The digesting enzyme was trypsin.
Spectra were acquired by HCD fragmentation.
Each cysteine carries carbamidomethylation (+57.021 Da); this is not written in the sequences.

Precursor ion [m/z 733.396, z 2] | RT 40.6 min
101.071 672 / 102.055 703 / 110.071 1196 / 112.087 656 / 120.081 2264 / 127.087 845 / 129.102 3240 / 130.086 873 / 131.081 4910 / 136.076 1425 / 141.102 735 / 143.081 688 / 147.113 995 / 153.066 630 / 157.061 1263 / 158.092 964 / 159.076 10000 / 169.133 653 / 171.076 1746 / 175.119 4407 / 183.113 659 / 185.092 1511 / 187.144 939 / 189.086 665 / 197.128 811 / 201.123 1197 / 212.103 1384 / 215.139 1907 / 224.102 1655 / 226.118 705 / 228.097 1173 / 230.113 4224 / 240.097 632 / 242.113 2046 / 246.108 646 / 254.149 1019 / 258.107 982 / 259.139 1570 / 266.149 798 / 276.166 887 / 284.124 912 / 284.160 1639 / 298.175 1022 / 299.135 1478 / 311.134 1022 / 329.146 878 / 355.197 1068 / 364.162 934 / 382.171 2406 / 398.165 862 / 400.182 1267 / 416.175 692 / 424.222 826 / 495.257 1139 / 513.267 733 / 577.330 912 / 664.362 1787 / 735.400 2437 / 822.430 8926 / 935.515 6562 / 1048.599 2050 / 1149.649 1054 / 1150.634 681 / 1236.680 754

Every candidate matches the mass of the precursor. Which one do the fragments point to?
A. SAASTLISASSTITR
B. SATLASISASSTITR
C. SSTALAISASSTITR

A
Matches (b and y ions) = 12 for A, 8 for B and 7 for C.

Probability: 99%
Fragment annotation: imm R-NH3 (112.087) | a2 (131.081) | internal-AA (143.081) | y1-NH3 (158.092) | b2 (159.076) | internal-ST-H2O (171.076) | y1 (175.119) | internal-IS-H2O (183.113) | internal-TL-CO (187.144) | internal-ST (189.086) | internal-TL-H2O (197.128) | internal-IS (201.123) | b3-H2O (212.103) | internal-TL (215.139) | internal-SAS-H2O (228.097) | b3 (230.113) | internal-SAS (246.108) | y2-NH3 (259.139) | y2 (276.166) | b4-H2O (299.135) | b5-H2O (400.182) | b6-H2O (513.267) | y5 (577.330) | y6 (664.362) | y7 (735.400) | y8 (822.430) | y9 (935.515) | y10 (1048.599) | y11 (1149.649) | y12 (1236.680)